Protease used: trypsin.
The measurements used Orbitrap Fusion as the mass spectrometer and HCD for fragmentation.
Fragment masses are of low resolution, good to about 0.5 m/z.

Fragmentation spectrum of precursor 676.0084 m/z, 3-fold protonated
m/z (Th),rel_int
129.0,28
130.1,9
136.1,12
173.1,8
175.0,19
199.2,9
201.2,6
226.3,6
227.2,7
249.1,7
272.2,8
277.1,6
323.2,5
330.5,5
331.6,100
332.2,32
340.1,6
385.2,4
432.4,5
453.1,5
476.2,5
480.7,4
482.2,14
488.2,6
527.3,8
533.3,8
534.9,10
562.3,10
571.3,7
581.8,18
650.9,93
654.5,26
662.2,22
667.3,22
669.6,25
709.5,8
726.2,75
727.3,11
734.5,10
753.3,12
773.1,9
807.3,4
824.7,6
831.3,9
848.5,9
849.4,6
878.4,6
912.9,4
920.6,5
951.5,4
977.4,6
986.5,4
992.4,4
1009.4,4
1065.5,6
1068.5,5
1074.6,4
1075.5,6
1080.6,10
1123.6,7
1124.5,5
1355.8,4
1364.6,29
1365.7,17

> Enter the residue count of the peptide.
Its length is 17 residues.

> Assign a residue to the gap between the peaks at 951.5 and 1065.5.
Gap: 114.0 | Match: asparagine (N) | Residue mass: 114.0

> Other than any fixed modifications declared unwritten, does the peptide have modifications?
Modifications to report: none.

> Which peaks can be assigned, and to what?
129.0 → a1
136.1 → Imm-Y
175.0 → y1
331.6 → y5++
482.2 → b4
533.3 → b9++
650.9 → y11++
662.2 → y5
726.2 → b6
727.3 → b6 isotope
773.1 → y13++
831.3 → y7-NH3
848.5 → y7 or b15++
951.5 → b8
1065.5 → b9
1075.5 → y9
1364.6 → b12
1365.7 → b12 isotope

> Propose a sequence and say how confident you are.
RLPDEDPQNLADPAYRR (0.99)

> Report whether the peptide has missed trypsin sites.
Yes, 2: after R1 and R16.